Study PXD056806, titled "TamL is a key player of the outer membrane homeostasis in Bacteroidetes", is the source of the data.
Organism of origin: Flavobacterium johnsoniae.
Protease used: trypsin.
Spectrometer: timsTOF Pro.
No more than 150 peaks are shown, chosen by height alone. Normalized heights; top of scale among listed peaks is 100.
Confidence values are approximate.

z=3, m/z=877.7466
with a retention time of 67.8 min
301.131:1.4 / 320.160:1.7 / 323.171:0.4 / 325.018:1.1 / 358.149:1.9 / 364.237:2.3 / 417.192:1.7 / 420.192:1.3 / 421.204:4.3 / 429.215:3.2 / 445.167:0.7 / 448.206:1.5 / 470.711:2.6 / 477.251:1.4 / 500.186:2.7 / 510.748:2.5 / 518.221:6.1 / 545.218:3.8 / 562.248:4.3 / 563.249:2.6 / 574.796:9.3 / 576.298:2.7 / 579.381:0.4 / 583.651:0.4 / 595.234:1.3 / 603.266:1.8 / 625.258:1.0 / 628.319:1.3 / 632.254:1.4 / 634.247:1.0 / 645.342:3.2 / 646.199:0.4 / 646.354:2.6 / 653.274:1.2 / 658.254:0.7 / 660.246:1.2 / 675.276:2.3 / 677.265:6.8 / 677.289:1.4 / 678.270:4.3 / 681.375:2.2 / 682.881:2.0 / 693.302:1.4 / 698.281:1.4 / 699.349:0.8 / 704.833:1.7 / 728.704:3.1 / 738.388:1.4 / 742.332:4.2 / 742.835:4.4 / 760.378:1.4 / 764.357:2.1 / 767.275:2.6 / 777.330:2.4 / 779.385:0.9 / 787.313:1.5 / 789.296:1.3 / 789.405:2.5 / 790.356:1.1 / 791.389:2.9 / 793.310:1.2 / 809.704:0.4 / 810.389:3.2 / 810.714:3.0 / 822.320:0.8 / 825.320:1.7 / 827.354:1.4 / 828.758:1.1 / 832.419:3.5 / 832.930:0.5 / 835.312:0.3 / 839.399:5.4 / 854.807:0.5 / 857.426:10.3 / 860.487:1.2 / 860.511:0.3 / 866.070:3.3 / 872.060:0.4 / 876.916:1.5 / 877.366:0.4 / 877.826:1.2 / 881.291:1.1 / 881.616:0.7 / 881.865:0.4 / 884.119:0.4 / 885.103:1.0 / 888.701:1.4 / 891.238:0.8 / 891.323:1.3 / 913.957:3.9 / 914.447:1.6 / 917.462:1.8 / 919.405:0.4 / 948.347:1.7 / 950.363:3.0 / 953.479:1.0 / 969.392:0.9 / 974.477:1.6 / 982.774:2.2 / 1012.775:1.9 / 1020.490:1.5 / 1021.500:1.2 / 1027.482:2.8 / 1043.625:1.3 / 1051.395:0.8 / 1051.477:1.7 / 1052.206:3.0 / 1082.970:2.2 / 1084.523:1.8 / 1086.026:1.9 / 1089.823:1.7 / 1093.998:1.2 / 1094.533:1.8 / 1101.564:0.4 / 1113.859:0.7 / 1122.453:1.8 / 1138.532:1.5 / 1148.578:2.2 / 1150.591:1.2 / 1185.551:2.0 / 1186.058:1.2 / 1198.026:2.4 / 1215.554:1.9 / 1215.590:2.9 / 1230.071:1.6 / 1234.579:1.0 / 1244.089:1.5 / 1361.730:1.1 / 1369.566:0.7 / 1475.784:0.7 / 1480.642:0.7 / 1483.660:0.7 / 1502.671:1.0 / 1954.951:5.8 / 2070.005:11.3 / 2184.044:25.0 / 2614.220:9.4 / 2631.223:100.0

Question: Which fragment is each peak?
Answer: [(645.342, "y(5)"), (323.171, "y(5)++"), (760.378, "y(6)"), (857.426, "y(7)"), (429.215, "y(7)++"), (1020.490, "y(8)"), (510.748, "y(8)++"), (1148.578, "y(9)"), (574.796, "y(9)++"), (1475.784, "y(12)"), (738.388, "y(12)++"), (832.419, "y(14)++"), (913.957, "y(15)++"), (1954.951, "y(16)"), (2070.005, "y(17)"), (2184.044, "y(18)"), (1185.551, "y(19)++"), (448.206, "b(4)"), (562.248, "b(5)"), (677.265, "b(6)"), (1483.660, "b(13)"), (628.319, "y(5)-NH3"), (839.399, "y(7)-H2O"), (545.218, "b(5)-NH3"), (660.246, "b(6)-NH3"), (787.313, "b(7)-H2O"), (950.363, "b(8)-H2O"), (872.060, "precursor-NH3+++"), (2631.223, "precursor"), (301.131, "internal GGW"), (358.149, "internal GWN"), (563.249, "b(5) 13C"), (678.270, "b(6) 13C"), (1021.500, "y(8) 13C"), (1186.058, "y(19)++ 13C")]

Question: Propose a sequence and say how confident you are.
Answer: FGGWNDQYSTDLVKYPDGIYHR
Estimated probability: 0.99
Not ruled out: -

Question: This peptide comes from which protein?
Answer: Iron complex outermembrane recepter protein (SAMN05444388_10520, A0A1M5NI94), residues 661 to 682.

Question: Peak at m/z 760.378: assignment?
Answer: Peak m/z 760.378 -> y(6): the last 6 residues (DGIYHR), charge 1+.

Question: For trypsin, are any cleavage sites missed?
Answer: No cut occurred after K14, so the count is 1.